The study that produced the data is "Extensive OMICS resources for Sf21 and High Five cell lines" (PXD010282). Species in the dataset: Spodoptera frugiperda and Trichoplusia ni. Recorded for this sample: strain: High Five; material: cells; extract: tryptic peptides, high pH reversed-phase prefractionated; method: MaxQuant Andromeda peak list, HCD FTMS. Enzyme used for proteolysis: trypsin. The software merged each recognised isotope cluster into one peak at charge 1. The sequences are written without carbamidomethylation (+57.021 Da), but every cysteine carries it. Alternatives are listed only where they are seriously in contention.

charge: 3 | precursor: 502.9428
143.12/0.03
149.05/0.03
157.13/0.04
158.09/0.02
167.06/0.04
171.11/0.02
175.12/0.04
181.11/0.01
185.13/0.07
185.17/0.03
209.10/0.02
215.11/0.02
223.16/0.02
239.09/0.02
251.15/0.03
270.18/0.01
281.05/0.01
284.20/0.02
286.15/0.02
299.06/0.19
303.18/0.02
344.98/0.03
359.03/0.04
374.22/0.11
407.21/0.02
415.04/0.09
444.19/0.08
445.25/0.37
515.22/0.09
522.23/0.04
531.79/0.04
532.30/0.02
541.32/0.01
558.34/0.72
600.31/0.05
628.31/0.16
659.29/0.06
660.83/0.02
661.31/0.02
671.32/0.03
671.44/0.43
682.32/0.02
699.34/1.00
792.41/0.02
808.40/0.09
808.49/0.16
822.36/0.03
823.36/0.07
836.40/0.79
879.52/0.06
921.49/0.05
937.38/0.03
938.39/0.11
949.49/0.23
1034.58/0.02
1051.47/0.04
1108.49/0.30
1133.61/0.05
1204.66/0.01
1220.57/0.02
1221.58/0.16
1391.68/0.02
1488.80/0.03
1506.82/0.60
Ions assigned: 175.12 -> y1 | 303.18 -> y3 | 374.22 -> y4 | 445.25 -> y5 | 558.34 -> y6 | 879.52 -> y9 | 444.19 -> b4 | 515.22 -> b5 | 628.31 -> b6 | 699.34 -> b7 | 836.40 -> b8 | 949.49 -> b9 | 531.79 -> b10(2+) | 1133.61 -> b11 | 158.09 -> y1-NH3 | 215.11 -> y2-NH3 | 286.15 -> y3-NH3 | 682.32 -> b7-NH3 | 600.31 -> a6 | 808.40 -> a8 | 921.49 -> a9 | 1506.82 -> precursor | 157.13 -> internal AL-CO | 181.11 -> internal AH-CO | 185.13 -> internal AL | 209.10 -> internal AH | 223.16 -> internal HL-CO | 251.15 -> internal HL
Candidate: RDGDALAHLLAAAGR, firm, 99%
PTMs: none
Chemical formula: C63H107N23O20
Calculated monoisotopic mass: 1505.8063 Da
Precursor mass error: +0.2 ppm
Intensity explained: 68%
From protein: Fatty acid synthase (LOC113498344, A0A7E5W0P0)
Taxon: Trichoplusia ni
Residues the ladder does not order: R1-D4, A13-G14